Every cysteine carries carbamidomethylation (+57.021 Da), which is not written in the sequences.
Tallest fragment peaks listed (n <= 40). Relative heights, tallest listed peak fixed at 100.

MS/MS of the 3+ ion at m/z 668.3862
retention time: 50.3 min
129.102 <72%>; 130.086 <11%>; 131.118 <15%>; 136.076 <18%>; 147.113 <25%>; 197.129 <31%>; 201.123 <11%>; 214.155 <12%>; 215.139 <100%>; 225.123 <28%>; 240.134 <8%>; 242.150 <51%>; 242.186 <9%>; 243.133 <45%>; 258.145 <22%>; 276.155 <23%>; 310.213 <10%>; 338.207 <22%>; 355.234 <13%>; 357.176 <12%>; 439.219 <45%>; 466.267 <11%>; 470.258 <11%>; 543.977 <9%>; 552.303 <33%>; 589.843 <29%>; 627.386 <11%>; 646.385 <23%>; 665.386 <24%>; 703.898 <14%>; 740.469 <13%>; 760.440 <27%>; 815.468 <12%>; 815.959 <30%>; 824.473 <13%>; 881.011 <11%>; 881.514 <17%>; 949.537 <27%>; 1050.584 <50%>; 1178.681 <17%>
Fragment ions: 129.10 y1-H2O, 130.09 y1-NH3, 136.08 immonium Y, 147.11 y1, 214.16 internal LQ-CO, 215.14 a2, 225.12 b2-H2O, 242.15 internal LQ, 242.19 internal IK, 243.13 b2, 258.15 y2-H2O, 276.16 y2, 338.21 b3-H2O, 355.23 internal LLQ, 357.18 internal QLD, 439.22 y3, 466.27 b4-H2O, 470.26 internal LQLD, 552.30 y4, 589.84 y10(2+), 646.39 y11(2+), 665.39 y5, 703.90 y12(2+), 760.44 y13(2+), 815.47 y14-H2O(2+), 815.96 y14-NH3(2+), 824.47 y14(2+), 881.01 y15(2+), 881.51 y15(2+)+i, 949.54 y8, 1050.58 y9, 1178.68 y10
Assignment: ELLQLDIKTGNLLLYEK (prob. 99%)
PTMs: none
Molecular formula: C92H155N21O28
Theoretical neutral mass: 2002.1350 Da
Precursor mass error: +0.9 ppm
Precursor neutral mass: 2002.137 Da
Order taken from the database: E1-L2, G10-L12

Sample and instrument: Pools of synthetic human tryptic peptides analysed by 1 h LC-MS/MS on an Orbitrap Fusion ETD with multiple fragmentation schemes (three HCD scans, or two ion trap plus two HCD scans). Sample details: run type: standard. Fragmentation was done with HCD. Material: synthetic peptides.